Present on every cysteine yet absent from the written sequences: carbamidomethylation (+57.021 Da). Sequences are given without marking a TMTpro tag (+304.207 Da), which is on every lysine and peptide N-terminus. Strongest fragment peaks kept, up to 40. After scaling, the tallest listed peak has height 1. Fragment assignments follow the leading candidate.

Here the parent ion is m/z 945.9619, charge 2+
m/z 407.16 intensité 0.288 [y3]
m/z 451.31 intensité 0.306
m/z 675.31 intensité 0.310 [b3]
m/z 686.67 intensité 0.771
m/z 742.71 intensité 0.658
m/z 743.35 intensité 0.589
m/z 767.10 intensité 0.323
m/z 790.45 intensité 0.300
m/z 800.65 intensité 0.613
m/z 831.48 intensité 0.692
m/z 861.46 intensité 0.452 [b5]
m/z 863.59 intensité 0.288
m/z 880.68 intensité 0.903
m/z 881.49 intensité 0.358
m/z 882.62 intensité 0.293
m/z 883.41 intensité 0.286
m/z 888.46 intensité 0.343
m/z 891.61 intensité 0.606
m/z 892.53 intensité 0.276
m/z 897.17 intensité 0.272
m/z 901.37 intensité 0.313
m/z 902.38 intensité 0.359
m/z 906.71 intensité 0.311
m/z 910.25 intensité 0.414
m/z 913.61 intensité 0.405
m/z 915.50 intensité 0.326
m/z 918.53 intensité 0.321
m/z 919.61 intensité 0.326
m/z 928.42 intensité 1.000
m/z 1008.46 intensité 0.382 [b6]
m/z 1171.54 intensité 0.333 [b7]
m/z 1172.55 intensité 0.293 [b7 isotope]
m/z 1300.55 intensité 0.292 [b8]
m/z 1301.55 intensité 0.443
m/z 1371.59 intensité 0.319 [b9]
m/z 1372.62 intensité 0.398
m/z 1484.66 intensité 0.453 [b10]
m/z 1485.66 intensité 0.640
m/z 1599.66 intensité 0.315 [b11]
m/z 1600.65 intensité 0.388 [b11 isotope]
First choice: EQLGEFYEALDCL (prob. 0.99)
Modifications: only the fixed ones
Chemical formula: C78[13C]7H128N16[15N]2O28S
Precursor mass error: +2.7 ppm
Share of listed intensity explained: 23%
Bond coverage: 8 of 12
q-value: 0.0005
Measured neutral mass: 1889.909 Da

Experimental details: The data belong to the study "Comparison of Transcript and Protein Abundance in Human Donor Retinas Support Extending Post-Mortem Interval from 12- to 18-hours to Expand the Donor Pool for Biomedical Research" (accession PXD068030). Material from Homo sapiens was analysed. The sample: material: retina (macular punch inferior to fovea); mixed in multiplex: post-mortem interval 12 h and 18 h, 7 donors; fraction: high pH fraction 21% acetonitrile. The digestion used trypsin. Acquisition details: instrument Orbitrap Eclipse, fragmentation CID. Fragment masses are of low resolution, good to about 0.5 m/z.